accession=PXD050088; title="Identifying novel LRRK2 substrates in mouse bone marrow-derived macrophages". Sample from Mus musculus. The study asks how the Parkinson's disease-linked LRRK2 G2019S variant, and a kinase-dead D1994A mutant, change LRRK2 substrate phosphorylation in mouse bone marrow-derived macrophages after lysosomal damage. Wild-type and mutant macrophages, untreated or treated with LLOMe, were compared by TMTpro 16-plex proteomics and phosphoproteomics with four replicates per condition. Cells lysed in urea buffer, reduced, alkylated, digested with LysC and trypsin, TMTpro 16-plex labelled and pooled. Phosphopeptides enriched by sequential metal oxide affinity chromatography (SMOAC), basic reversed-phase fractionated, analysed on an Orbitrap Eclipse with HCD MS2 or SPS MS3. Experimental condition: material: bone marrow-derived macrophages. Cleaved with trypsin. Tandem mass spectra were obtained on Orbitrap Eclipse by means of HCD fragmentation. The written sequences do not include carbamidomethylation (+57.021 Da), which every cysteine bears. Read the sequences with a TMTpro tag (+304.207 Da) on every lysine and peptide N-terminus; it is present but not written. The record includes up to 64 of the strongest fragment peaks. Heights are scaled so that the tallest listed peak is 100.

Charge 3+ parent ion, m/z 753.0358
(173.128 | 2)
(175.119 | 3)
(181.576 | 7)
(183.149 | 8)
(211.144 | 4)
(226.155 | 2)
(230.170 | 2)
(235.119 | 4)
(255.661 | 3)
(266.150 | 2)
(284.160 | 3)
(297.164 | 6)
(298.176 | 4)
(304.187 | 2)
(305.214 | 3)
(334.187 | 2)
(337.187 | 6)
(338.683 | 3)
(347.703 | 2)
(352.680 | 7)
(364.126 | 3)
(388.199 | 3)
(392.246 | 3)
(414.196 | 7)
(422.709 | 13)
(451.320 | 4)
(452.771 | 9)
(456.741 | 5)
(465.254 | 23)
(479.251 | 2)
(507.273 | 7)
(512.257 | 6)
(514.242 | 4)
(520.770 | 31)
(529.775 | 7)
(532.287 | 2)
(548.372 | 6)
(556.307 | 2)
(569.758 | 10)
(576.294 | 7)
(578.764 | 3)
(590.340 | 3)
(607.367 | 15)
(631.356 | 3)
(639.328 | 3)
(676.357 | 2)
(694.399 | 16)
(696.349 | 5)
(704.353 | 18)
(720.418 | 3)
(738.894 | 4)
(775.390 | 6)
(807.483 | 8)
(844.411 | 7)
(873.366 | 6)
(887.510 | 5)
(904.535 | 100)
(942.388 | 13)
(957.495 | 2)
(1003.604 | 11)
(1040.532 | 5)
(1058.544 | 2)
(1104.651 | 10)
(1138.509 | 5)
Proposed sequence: SDS(ph)QAS(ph)LTVPLSPHVVR - 0.98
PTMs: phosphorylation on S3 and phosphorylation on S6
Molecular formula: C85[13C]7H156N24[15N]2O35P2
Monoisotopic mass: 2256.0877 Da
Share of listed intensity explained: 57%
Backbone bonds with an ion: 11 of 16
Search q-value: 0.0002
Protein's organism: Mus musculus
Precursor neutral mass: 2256.086 Da
Stretches of unproven order: S3-A5, S6-L7, H14-V16
Ions assigned:
904.535  y8
704.353  b4-H3PO4
694.399  y6
607.367  y5
942.388  b6-H3PO4
1003.604  y9
1104.651  y10
452.771  y8 2+
183.149  internal-PL-CO
807.483  y7
507.273  b2
576.294  b3-H3PO4
775.390  b5-H3PO4
873.366  b5
887.510  y8-NH3
235.119  internal-PH
211.144  internal-PL
298.176  internal-TVP
305.214  tag ion
392.246  b1
175.119  y1
631.356  internal-PLSPHV
590.340  y5-NH3
255.661  y4 2+
304.187  y5 2+
532.287  internal-PLSPH
334.187  internal-PHV
347.703  y6 2+